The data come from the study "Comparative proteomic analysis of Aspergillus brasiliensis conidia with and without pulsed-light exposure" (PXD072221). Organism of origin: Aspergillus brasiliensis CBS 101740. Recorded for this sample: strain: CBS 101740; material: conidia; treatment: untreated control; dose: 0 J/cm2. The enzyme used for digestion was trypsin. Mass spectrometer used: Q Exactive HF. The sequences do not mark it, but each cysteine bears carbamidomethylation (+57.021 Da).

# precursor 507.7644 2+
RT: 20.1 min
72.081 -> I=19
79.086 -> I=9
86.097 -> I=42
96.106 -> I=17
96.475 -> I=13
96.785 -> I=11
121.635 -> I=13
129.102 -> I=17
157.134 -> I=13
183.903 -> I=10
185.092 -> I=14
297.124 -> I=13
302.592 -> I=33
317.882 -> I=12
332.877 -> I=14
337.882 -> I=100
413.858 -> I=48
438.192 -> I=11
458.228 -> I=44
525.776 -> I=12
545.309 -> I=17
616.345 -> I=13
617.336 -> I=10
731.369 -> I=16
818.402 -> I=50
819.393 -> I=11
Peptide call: VPSDAGEALR (prob. 99%)
Mods: none
Explained intensity: 34%
Cleavages seen: 5 of 9
Observed mass: 1013.514 Da
Residues the ladder does not order: G6-R10
Assignments:
- 72.081: Imm-V
- 86.097: Imm-L/I
- 458.228: y9(2+)
- 545.309: y5
- 616.345: y6
- 731.369: y7
- 818.402: y8